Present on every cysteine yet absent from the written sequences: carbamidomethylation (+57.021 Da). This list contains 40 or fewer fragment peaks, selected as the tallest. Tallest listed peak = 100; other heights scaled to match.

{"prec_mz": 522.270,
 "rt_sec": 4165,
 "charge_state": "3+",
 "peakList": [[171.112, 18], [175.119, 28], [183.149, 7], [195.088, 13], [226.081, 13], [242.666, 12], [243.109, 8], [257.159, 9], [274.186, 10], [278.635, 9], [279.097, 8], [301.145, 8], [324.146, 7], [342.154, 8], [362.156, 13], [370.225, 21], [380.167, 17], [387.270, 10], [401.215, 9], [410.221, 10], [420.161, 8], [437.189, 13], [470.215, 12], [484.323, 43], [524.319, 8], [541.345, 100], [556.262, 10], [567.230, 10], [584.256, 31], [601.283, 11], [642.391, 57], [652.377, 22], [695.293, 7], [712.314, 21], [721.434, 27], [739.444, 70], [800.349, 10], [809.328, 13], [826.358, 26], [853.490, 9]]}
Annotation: 175.119 = y1 | 195.088 = int HG | 226.081 = b2-NH3 | 242.666 = y4++ | 243.109 = b2 | 257.159 = y2-NH3 | 274.186 = y2 | 342.154 = int HGF | 362.156 = b3-H2O | 370.225 = y7++ | 380.167 = b3 | 387.270 = y3 | 420.161 = b4-NH3 | 437.189 = b4 | 470.215 = int QHGF | 484.323 = y4 | 524.319 = y5-NH3 | 541.345 = y5 | 556.262 = a5 | 567.230 = b5-NH3 | 584.256 = b5 | 642.391 = y6 | 695.293 = b6-NH3 | 712.314 = b6 | 721.434 = y7-H2O | 739.444 = y7 | 809.328 = b7-NH3 | 826.358 = b7 | 853.490 = y8
Ranked matches:
- NQHGFQNPTGPIVR [99%]
Modifications: none
Share of listed intensity explained: 84%
Backbone bonds with an ion: 12 of 13
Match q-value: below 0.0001
Observed mass: 1563.788 Da
Order not fixed by the main ion series: N1-Q2

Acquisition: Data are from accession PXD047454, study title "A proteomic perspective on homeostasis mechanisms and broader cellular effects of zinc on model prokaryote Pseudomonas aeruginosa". Species of origin: Pseudomonas aeruginosa PAO1. The sample: material: cells; medium: M9 minimal medium; time: 16 h (mid-log phase). Digestion of the proteins employed trypsin. The mass spectrometer was Q Exactive.